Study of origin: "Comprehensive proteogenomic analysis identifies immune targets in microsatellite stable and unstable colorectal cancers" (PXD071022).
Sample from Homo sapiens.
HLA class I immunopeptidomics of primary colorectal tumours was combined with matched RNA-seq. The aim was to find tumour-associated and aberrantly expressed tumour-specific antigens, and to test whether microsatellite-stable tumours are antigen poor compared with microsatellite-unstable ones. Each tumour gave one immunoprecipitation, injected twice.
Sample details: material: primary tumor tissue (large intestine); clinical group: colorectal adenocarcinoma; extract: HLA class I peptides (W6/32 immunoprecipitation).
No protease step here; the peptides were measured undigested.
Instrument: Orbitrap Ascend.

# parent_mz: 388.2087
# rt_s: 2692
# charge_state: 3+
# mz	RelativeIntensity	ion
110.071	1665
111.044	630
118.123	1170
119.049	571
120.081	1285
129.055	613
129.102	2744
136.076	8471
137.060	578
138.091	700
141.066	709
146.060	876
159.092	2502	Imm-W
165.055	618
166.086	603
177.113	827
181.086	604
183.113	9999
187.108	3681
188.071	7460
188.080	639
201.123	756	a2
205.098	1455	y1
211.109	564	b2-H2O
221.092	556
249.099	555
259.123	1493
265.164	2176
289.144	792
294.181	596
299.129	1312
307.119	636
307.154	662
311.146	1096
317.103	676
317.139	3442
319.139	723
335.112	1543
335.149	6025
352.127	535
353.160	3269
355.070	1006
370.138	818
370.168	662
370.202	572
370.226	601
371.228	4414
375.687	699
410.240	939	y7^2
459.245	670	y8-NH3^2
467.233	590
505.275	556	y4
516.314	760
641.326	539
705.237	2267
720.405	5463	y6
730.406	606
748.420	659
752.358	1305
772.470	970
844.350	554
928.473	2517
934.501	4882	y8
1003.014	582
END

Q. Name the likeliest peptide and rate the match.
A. EVDVSKKTAW
Est. probability: 0.99
Runners-up: none found

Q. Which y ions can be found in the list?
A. y1, y4, y6, y7 and y8.

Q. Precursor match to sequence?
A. Compared with the calculated m/z (388.2083), the error amounts to +1.1 ppm.